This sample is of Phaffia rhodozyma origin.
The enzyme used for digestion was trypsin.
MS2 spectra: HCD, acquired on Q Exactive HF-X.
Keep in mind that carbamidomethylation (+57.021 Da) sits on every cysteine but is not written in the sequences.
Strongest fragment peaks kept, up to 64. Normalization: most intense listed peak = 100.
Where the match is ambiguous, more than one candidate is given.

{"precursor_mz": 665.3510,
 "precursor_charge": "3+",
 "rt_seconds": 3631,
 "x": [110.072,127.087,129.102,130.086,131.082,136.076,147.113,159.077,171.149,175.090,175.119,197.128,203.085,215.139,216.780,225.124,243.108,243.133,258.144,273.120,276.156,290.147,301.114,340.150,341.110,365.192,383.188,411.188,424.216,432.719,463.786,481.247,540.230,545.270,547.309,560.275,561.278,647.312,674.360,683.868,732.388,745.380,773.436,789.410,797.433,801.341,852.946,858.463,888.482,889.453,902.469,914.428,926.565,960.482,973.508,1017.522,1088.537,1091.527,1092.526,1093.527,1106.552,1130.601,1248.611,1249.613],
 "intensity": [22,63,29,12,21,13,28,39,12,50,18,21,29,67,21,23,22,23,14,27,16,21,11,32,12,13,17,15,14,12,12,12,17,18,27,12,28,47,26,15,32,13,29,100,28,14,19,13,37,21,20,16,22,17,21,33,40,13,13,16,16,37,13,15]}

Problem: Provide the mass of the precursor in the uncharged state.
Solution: 1993.031 Da = 3 × (m/z − 1.00728).

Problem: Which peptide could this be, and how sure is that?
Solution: TGNQGVAHVLEVGGQGTIEK (almost certain, 99%)

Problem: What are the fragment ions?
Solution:
- y8, 789.410
- internal TI, 215.139
- b2, 159.077
- y9, 888.482
- y11, 1130.601
- y10, 1017.522
- y7, 732.388
- y1-H2O, 129.102
- y1, 147.113
- y16++, 797.433
- y5, 547.309
- b3, 273.120
- internal LE, 243.133
- internal LE-H2O, 225.124
- internal NQ, 243.108
- imm H, 110.072
- a2, 131.082
- internal TI-H2O, 197.128
- y17-NH3++, 852.946
- b11-NH3++, 545.270
- b8++, 383.188
- b10-NH3, 960.482
- b11, 1106.552
- y2, 276.156
- y13++, 683.868
- y2-H2O, 258.144
- internal GVAH, 365.192
- y1-NH3, 130.086
- b9++, 432.719

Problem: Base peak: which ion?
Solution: The ion at m/z 789.410 is y8, corresponding to the last 8 residues (GGQGTIEK), charge 1+.